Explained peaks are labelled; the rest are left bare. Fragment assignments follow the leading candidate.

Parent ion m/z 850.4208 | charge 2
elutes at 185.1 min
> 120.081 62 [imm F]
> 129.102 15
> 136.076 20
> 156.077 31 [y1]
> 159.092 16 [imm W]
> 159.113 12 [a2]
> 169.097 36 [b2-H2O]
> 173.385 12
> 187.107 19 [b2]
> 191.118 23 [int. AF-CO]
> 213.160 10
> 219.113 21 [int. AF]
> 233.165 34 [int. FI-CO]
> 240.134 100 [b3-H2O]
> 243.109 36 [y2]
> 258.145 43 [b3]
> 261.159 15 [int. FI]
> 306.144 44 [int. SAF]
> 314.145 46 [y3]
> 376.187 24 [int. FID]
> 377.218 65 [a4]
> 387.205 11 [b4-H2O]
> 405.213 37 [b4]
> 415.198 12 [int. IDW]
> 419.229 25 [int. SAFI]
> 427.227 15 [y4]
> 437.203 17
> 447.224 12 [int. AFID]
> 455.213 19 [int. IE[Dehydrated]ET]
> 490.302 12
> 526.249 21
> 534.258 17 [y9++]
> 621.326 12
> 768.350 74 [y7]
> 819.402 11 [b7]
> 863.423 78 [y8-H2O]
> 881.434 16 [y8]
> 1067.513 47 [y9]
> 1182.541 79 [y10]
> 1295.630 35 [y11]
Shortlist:
1. VSAFIDWIE[Dehydrated]ETIASH (very weak)
2. VSAFIDWIEE[Dehydrated]TIASH (very weak)
3. VSAFIDWIEET[Dehydrated]IASH (very weak)
Measured neutral mass: 1698.827 Da

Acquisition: The sample: organism: human gut microbiota; material: fecal microbes (stool). enzyme=trypsin. Mass spectrometer Orbitrap Fusion, fragmentation HCD.